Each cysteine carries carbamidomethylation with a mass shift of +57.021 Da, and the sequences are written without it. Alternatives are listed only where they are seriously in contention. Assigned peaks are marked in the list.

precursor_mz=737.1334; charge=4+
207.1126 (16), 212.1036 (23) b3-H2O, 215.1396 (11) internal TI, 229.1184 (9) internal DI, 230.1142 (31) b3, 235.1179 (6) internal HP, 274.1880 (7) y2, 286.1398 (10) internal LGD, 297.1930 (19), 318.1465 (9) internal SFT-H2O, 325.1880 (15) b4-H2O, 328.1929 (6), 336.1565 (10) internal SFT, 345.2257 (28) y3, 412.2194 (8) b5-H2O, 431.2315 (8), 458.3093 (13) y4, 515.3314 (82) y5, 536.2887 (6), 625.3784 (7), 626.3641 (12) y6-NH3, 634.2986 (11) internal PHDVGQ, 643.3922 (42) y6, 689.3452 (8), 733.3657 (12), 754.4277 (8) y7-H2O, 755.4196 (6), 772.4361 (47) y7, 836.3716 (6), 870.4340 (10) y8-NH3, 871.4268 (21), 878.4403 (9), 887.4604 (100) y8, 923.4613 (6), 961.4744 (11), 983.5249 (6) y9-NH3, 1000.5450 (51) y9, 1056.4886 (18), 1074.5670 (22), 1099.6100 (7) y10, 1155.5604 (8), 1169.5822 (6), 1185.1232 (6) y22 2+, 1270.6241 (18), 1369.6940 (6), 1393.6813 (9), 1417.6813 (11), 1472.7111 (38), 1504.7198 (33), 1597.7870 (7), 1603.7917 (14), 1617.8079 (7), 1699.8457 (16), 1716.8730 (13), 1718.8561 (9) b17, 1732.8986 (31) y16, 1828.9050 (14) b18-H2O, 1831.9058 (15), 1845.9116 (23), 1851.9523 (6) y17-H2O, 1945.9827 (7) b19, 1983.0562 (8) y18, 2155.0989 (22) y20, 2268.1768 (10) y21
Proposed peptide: GATISFTLGDIHPHDVGQVLDEQGIAVR, confident
Formula: C129H205N37O42
Explained intensity: 62%
Source protein: cysteine desulfurase (csd, A0ABY3Z8R4)
Precursor neutral mass: 2944.504 Da

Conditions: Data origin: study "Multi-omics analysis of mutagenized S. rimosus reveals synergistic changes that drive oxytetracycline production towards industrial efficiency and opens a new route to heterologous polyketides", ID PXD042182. Species sampled: Streptomyces rimosus subsp. rimosus. Glass-bead lysis in ammonium bicarbonate, trifluoroethanol, DTT/iodoacetamide, trypsin digestion, SepPak cleanup; nanoLC C18 67 min gradient on Q Exactive Plus, data-dependent top 10 HCD; MaxQuant label-free quantification. Sample details: material: cells. Enzymatic digestion was performed using trypsin. Multiply charged fragments may be listed at their singly charged m/z, since the data were charge-deconvoluted.